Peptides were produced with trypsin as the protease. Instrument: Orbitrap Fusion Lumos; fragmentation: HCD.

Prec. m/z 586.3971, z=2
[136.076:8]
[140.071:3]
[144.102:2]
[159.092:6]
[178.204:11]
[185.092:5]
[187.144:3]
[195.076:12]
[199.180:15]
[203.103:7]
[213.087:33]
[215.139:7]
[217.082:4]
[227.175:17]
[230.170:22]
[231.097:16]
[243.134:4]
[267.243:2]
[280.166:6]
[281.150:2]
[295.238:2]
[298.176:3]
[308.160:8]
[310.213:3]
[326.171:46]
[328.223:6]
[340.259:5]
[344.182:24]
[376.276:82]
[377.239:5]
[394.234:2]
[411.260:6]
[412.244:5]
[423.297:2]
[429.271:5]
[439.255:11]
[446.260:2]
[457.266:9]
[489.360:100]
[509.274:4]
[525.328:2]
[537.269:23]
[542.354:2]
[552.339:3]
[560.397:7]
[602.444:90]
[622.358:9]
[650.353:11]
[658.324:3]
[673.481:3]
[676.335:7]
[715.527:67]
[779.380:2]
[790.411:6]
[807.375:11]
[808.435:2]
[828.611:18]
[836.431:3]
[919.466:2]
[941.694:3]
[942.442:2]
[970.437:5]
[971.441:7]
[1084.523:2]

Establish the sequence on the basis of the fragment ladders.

The neutral mass of the precursor (m/z 586.3971, 2+) is 1170.780 Da.

With water plus a proton (19.018) as the starting point, the y ladder from the C-terminus reads:
y1 376.276: +357.258 = K(+229.16)
y2 489.360: +113.084 = L/I
y3 602.444: +113.084 = L/I
y4 715.527: +113.083 = L/I
y5 828.611: +113.084 = L/I
y6 941.694: +113.083 = L/I
Last y ion to whole peptide (MH+): 230.09 = possibly E + T, or M + V (order not shown)

From a start of one proton (1.007), the b ions read from the N-terminal end:
b2 231.097: +230.090 = possibly E + T, or M + V (order not shown)
b3 344.182: +113.085 = L/I
b4 457.266: +113.084 = L/I

The steps fix <230.090>LLLLLK(tmt), where a mass stands for residues that they leave open. Any L could be I.

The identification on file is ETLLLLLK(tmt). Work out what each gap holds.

ET weighs 230.090, for the gap of 230.090.
The peptide's calculated mass is 1170.779 Da.

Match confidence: very strong
Assignments: 376.276 y1 | 489.360 y2 | 602.444 y3 | 715.527 y4 | 828.611 y5 | 941.694 y6 | 231.097 b2 | 344.182 b3 | 457.266 b4 | 213.087 b2-H2O | 326.171 b3-H2O | 439.255 b4-H2O | 552.339 b5-H2O | 203.103 a2 | 429.271 a4 | 187.144 internal-TL-CO | 199.180 internal-LL-CO | 215.139 internal-TL | 227.175 internal-LL | 310.213 internal-TLL-H2O | 328.223 internal-TLL | 340.259 internal-LLL | 230.170 cleaved tag